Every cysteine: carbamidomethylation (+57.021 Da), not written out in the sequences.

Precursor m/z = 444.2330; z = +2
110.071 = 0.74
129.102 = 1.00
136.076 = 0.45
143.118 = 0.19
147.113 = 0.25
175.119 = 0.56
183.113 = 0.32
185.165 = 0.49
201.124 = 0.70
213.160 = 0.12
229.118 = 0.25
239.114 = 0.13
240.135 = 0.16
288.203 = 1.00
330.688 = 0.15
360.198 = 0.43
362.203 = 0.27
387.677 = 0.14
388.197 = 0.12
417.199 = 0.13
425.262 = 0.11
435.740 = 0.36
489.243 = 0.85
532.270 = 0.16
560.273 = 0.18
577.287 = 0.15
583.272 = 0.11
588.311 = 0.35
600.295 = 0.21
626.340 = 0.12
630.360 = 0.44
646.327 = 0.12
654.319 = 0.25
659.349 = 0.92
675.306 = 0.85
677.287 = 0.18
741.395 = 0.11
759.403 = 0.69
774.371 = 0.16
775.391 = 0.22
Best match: EVAVEGQR [0.99]
Mass error: +0.7 ppm
Backbone bonds with an ion: 5 of 7
Protein: AHNAK nucleoprotein 2 (Ahnak2, A0A7N9VR94)
Residues the ladder does not order: E1-V2, G6-Q7
Peak labels: 175.119 y1, 201.124 a2, 229.118 b2, 360.198 y3, 489.243 y4, 588.311 y5, 659.349 y6, 741.395 y7-NH3

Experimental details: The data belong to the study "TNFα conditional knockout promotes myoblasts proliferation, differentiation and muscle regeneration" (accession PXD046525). Taxon: Mus musculus. Sample conditions: material: primary myoblasts; genotype: floxed control (Tnf flox); time: 2 days differentiation; extract: cytoplasmic protein fraction. Protease for the digest: trypsin. Acquisition: HCD on Orbitrap Exploris 480.